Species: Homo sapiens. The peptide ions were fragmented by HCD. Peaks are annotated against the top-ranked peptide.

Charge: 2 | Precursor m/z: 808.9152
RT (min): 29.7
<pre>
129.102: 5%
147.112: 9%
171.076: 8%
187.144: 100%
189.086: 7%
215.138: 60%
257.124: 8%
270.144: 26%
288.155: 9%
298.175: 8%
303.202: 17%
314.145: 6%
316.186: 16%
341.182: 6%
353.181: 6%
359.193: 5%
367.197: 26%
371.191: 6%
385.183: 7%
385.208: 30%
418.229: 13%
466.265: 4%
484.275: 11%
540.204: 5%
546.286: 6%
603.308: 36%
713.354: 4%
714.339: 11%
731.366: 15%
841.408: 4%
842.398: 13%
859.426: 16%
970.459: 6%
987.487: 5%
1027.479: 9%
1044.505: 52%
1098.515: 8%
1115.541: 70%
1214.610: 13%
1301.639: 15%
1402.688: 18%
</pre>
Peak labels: {"147.11": "y(1)", "303.20": "y(3)", "418.23": "y(4)", "546.29": "y(5)", "603.31": "y(6)", "731.37": "y(7)", "859.43": "y(8)", "987.49": "y(9)", "1044.51": "y(10)", "1115.54": "y(11)", "1214.61": "y(12)", "1301.64": "y(13)", "1402.69": "y(14)", "215.14": "b(2)", "316.19": "b(3)", "129.10": "y(1)-H2O", "713.35": "y(7)-H2O", "714.34": "y(7)-NH3", "841.41": "y(8)-H2O", "842.40": "y(8)-NH3", "970.46": "y(9)-NH3", "1027.48": "y(10)-NH3", "1098.52": "y(11)-NH3", "298.18": "b(3)-H2O", "385.21": "b(4)-H2O", "484.28": "b(5)-H2O", "187.14": "a(2)", "171.08": "int(TS-H2O)", "189.09": "int(TS)", "257.12": "int(QQ)", "270.14": "int(TSV-H2O)", "288.16": "int(TSV)", "314.15": "int(GQQ)", "359.19": "int(TSVA)", "385.18": "int(QQQ)"}
Likeliest peptide: TITSVAGQQQGQDGVK
Conf.: 99%
Alternative assignments: none
Modified residues: none; Formula: C66H113N21O26; Monoisotopic mass: 1615.8166 Da; Share of listed intensity explained: 92%; Protein: Transcription factor Sp4 (SP4, Q02446); Position in protein: 554-569; Observed mass: 1615.816 Da; Residues the ladder does not order: T1-I2, G14-V15